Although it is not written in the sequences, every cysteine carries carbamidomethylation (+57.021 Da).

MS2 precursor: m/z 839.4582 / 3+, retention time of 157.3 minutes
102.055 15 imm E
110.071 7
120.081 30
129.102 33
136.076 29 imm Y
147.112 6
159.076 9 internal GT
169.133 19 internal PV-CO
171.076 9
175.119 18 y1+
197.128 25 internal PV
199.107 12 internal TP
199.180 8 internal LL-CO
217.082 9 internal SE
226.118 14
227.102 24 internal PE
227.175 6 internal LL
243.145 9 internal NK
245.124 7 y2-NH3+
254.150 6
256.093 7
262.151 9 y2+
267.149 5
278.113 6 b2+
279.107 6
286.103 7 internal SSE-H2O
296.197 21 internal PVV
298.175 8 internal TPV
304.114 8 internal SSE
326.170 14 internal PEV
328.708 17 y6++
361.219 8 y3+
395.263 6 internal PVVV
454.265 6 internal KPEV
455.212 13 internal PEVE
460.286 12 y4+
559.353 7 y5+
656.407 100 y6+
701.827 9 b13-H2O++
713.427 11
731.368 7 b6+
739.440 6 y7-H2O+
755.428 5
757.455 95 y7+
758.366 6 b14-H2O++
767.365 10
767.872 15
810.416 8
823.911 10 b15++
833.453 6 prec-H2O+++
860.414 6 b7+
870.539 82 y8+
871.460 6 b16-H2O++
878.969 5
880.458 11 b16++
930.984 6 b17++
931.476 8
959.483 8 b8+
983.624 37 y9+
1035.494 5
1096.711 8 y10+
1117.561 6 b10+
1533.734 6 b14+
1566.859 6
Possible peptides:
1) YNKPEVEVGTSSELLLTPVVVSR, very high, 99%
Chemical formula: C112H186N28O37
Intensity explained: 79%
Cleavages seen: 15 of 22
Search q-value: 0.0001
From protein: Actin-related protein 2/3 complex subunit 4 (Bma-arx-6, A0A5S6PHW0)
Protein positions: 33-55
Precursor neutral mass: 2515.353 Da

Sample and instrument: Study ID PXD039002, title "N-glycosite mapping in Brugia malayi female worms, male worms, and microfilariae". The specimen is from Brugia malayi. Conditions of this sample: material: whole worms; time: adult male; treatment: PNGase F deglycosylation in 18O water; extract: total tryptic peptides (no enrichment). Proteolysis was carried out with trypsin. Instrument = Q Exactive.